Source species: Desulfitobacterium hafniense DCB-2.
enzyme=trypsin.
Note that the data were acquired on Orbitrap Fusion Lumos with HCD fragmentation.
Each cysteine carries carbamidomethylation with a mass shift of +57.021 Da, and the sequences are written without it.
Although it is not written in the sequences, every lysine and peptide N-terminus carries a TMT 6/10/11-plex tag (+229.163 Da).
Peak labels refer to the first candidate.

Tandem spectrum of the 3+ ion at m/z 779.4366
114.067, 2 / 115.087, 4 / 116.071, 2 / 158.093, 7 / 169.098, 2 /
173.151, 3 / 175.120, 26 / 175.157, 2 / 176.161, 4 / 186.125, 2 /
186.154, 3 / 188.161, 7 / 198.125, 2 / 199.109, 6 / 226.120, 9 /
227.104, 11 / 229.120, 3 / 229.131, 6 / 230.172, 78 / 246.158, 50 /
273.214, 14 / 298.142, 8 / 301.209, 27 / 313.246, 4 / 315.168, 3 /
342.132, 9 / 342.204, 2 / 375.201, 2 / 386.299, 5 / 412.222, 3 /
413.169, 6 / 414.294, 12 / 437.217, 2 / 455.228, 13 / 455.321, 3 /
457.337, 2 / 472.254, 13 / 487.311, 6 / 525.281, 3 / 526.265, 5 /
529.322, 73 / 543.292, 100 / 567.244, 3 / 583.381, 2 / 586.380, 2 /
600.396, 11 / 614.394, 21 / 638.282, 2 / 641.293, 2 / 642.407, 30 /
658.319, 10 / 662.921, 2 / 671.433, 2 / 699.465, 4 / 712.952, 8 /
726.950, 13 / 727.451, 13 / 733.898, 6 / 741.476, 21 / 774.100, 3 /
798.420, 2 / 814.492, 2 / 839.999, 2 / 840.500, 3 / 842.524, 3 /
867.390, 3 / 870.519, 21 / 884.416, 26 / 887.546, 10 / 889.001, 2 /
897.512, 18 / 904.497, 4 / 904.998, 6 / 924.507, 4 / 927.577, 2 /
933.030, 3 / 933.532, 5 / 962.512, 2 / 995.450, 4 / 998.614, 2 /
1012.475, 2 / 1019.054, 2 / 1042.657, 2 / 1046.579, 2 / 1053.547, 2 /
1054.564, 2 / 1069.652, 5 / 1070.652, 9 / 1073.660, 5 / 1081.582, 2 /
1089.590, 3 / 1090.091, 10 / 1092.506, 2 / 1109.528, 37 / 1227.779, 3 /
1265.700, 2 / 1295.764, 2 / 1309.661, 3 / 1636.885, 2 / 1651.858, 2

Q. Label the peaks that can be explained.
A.
158.093: y1-NH3+
169.098: internal AP
175.120: y1+
198.125: internal PQ-CO
199.109: internal PE-CO
226.120: internal PQ
227.104: internal PE
229.120: internal LD
229.131: y2-NH3+
230.172: whole tag
246.158: y2+
273.214: a1+
298.142: internal APE
301.209: b1+
342.132: internal PED
342.204: internal LDL
375.201: y3+
386.299: a2+
413.169: internal PEDA
414.294: b2+
455.228: y4-NH3+
455.321: internal KP
472.254: y4+
487.311: internal EK
525.281: y5-H2O+
526.265: y5-NH3+
529.322: b3+
543.292: y5+
567.244: internal PQPED
583.381: internal KPQ
586.380: internal VEK
614.394: b7++
638.282: internal PQPEDA
641.293: y6-NH3+
642.407: b4+
658.319: y6+
662.921: b8++
699.465: internal LVEK
726.950: b9++
727.451: b9++ M+1
733.898: y11++
741.476: b5+
798.420: y12++
839.999: b11++
840.500: b11++ M+1
842.524: a6+
867.390: y8-NH3+
870.519: b6+
884.416: y8+
889.001: b12-NH3++
897.512: b12++
904.497: y14++
904.998: y14++ M+1
933.030: b13++
933.532: b13++ M+1
995.450: y9-NH3+
1012.475: y9+
1092.506: y10-NH3+
1109.528: y10+
1227.779: b7+

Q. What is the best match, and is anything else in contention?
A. ALDLVEKPQPEDAPEAR
Posterior probability: 0.99

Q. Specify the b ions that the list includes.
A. b1, b2, b3, b4, b5, b6, b7, b8, b9, b11, b12 and b13.

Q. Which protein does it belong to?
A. UTP--glucose-1-phosphate uridylyltransferase (Dhaf_4514, B8FWL7), residues 187 to 203.

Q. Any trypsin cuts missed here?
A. The peptide contains none.

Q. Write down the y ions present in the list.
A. y1, y2, y3, y4, y5, y6, y8, y9, y10, y11, y12 and y14.